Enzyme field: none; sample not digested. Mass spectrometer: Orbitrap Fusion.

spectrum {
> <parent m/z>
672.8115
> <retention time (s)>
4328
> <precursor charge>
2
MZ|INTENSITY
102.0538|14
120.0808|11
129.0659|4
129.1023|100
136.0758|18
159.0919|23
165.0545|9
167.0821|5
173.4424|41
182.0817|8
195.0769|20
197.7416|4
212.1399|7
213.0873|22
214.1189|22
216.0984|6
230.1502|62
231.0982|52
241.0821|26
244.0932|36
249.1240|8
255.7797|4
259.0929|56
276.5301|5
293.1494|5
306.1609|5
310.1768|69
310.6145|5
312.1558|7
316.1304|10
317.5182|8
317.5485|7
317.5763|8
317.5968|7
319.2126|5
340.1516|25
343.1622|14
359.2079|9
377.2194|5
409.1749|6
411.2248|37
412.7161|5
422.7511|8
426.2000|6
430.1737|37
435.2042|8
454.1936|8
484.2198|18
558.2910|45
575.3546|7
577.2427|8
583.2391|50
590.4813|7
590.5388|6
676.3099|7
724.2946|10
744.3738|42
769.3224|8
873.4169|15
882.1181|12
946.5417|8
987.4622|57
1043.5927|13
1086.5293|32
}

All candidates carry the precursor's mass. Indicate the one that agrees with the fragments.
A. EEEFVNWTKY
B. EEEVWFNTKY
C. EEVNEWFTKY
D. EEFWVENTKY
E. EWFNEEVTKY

(C)

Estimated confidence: secure
Labelled peaks:
y1 182.08
y2 310.18
y3 411.22
y4 558.29
y5 744.37
y6 873.42
y7 987.46
y8 1086.53
b2 259.09
y2-NH3 293.15
b2-H2O 241.08
b3-H2O 340.15
b4-H2O 454.19
b5-H2O 583.24
b6-H2O 769.32
a1 102.05
a2 231.10
TK-H2O internal 212.14
VN internal 214.12
NE-CO internal 216.10
TK internal 230.15
NE internal 244.09
FT internal 249.12
EW internal 316.13
EVN internal 343.16
FTK-H2O internal 359.21
FTK internal 377.22
NEW internal 430.17
WFT internal 435.20
NEWF internal 577.24
Imm-F 120.08
Imm-Y 136.08
Imm-W 159.09